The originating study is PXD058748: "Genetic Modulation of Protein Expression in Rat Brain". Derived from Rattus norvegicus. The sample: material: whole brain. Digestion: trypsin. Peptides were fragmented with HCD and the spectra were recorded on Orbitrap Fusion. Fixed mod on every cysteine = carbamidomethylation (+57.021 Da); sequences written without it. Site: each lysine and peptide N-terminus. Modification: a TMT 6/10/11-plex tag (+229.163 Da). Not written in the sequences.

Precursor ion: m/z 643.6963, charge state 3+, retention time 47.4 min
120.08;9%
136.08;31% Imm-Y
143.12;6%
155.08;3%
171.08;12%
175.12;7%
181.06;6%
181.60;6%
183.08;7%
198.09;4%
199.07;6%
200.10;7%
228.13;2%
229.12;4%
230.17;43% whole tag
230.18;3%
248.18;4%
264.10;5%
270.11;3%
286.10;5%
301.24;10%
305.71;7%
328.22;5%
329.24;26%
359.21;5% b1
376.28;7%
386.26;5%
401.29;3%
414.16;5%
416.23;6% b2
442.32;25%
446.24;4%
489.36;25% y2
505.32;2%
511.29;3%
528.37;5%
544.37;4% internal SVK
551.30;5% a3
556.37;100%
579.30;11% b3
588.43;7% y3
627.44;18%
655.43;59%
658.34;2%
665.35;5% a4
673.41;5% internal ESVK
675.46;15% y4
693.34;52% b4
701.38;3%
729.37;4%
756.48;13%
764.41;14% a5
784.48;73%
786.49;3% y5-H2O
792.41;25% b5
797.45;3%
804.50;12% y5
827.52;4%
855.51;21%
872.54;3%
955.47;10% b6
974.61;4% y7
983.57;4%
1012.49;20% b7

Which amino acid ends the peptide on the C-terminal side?
Leucine or isoleucine [L/I].

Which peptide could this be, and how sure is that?
EGYNVYGIESVKI, near certain, 99%

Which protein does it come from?
Glutamate receptor 2 (Gria2, P19491), residues 871 to 883.